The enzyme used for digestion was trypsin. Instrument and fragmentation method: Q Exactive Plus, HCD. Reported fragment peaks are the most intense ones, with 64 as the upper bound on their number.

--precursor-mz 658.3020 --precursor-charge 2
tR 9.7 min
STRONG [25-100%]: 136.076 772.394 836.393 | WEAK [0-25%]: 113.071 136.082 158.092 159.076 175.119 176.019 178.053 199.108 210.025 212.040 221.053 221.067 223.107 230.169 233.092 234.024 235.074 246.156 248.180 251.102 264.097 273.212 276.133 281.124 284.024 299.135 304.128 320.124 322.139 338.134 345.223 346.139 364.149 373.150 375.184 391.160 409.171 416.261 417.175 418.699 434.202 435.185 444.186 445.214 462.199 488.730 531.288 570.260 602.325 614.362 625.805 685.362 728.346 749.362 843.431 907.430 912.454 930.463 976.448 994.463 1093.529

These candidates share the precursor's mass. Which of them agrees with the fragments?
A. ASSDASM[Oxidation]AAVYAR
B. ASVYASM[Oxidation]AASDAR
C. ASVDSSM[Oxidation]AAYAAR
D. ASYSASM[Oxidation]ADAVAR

D
Matched fragment ions of the b and y series: 3 for A, 3 for B, 3 for C and 15 for D.

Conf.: high, 99%
Annotation:
136.076 → immonium Y
772.394 → y8-CH4SO
836.393 → y8
304.128 → b3-H2O
416.261 → y4
602.325 → y6
930.463 → y10-CH4SO
843.431 → y9-CH4SO
994.463 → y10
223.107 → internal SY-CO
907.430 → y9
159.076 → b2
175.119 → y1
246.156 → y2
251.102 → internal SY
531.288 → y5
749.362 → y7
391.160 → b4-H2O
233.092 → internal SY-H2O
685.362 → y7-CH4SO
409.171 → b4
320.124 → internal SYS-H2O
488.730 → y10-H2O^2
322.139 → b3
418.699 → y8^2
345.223 → y3
1093.529 → y11-CH4SO
375.184 → y7^2
338.134 → internal SYS
235.074 → internal SM[Oxidation]
570.260 → y11-H2O^2
462.199 → b5-H2O
976.448 → y10-H2O
445.214 → y9-H2O^2
158.092 → y1-NH3